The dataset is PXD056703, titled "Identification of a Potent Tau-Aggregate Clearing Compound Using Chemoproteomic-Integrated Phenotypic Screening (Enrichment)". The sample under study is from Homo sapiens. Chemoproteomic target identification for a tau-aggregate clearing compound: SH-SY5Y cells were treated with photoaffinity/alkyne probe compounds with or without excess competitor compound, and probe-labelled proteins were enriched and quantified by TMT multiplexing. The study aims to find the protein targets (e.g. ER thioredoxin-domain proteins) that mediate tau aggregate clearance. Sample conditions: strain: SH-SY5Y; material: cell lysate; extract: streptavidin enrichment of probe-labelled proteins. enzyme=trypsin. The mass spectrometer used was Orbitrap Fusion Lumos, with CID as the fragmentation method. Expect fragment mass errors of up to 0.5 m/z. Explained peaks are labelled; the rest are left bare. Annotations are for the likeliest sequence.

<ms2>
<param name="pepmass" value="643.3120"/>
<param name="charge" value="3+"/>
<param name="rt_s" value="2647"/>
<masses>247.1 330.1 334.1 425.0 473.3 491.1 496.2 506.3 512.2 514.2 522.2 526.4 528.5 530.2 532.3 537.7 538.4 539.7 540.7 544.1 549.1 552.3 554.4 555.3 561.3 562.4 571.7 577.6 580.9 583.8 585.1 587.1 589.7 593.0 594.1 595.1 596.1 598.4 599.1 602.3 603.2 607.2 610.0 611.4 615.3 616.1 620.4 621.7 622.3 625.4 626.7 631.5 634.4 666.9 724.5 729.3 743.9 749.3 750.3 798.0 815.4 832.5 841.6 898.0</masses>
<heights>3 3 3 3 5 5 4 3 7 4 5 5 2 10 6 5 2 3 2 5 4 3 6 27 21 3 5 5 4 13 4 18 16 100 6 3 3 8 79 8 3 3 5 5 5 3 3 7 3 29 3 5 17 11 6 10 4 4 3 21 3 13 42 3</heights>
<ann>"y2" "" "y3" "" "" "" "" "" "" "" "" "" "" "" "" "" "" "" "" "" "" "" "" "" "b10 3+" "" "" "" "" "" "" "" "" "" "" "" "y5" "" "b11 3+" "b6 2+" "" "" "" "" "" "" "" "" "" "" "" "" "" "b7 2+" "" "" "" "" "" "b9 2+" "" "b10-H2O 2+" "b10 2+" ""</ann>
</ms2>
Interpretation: DK(+229.16)K(+229.16)DEEEDM(+15.99)SLD
Estimated confidence: almost certain, 99%
Matched intensity: 32% | Cleavages seen: 5 of 11 | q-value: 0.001 | Protein match: Proteasomal ubiquitin receptor ADRM1 (ADRM1, Q16186) | Taxon: Homo sapiens | Neutral mass: 1926.914 Da | Order not shown by the fragments: D1-E6, D8-M9